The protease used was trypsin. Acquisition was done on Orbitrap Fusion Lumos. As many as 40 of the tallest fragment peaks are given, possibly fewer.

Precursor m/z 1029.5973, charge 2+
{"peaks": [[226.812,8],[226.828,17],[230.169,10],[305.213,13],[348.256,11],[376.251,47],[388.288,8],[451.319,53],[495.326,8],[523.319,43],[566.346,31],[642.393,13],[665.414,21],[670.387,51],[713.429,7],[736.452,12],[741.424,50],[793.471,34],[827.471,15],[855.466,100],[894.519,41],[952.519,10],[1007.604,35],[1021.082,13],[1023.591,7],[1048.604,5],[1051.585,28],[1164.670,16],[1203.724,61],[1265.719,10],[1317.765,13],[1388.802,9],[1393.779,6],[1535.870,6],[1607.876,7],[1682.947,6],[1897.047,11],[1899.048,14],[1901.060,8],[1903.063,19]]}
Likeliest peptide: [TMTpro]-AFFANPVLTGAVDK[TMTpro]
Reliability: 0.99
Alternatives: -
Mods: a TMTpro tag on the N-terminus and a TMTpro tag on K14 | Formula: C84[13C]14H154N18[15N]4O25 | Monoisotopic mass: 2057.1807 Da | Bond coverage: 13 of 13 | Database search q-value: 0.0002 | Order not shown by the fragments: none
Peak identities:
- intact tag, 305.21
- a1, 348.26
- b1, 376.25
- y1, 451.32
- a2, 495.33
- b2, 523.32
- y2, 566.35
- a3, 642.39
- y3, 665.41
- b3, 670.39
- a4, 713.43
- y4, 736.45
- b4, 741.42
- y5, 793.47
- a5, 827.47
- b5, 855.47
- y6, 894.52
- b6, 952.52
- y7, 1007.60
- prec-NH3++, 1021.08
- a7, 1023.59
- b7, 1051.59
- b8, 1164.67
- y9, 1203.72
- b9, 1265.72
- y10, 1317.77
- y11, 1388.80
- b11, 1393.78
- y12, 1535.87
- b13, 1607.88
- y13, 1682.95